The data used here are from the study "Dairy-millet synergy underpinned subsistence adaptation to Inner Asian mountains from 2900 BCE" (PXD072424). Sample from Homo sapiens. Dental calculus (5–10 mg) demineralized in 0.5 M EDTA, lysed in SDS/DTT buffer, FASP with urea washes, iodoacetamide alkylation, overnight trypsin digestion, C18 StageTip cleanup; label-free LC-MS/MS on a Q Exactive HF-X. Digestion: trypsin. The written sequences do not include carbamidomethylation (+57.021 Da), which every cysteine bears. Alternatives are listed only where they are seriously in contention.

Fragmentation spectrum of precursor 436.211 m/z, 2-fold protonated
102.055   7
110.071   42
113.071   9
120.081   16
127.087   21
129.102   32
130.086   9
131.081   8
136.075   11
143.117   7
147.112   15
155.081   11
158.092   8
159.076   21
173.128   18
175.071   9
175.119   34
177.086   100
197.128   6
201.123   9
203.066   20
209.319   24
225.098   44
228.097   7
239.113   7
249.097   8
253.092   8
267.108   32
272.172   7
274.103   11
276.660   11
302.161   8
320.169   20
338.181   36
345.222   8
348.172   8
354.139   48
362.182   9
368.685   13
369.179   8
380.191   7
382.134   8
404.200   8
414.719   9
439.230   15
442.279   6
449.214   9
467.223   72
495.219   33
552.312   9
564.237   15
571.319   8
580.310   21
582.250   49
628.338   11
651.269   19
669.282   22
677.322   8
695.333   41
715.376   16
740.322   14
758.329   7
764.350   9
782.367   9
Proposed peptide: ISHELDSA - confident, 99%
Modifications: none
Chemical formula: C36H58N10O15
Monoisotopic mass: 870.4083 Da
Matched intensity: 51%
Bond coverage: 7 of 7
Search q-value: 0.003
Measured neutral mass: 870.407 Da
Termini: one end was not made by the enzyme
Peak labels:
ion	m/z
immonium E	102.06
immonium H	110.07
y2-H2O	159.08
a2	173.13
y2	177.09
b2	201.12
y3-H2O	274.10
b3-H2O	320.17
b3	338.18
b6^2	348.17
int. SHE	354.14
int. HEL-H2O	362.18
int. HEL	380.19
a4	439.23
b4-H2O	449.21
b4	467.22
int. HELD	495.22
a5	552.31
b5	580.31
b6-H2O	677.32
b6	695.33
y7-H2O	740.32
y7	758.33
b7-H2O	764.35
b7	782.37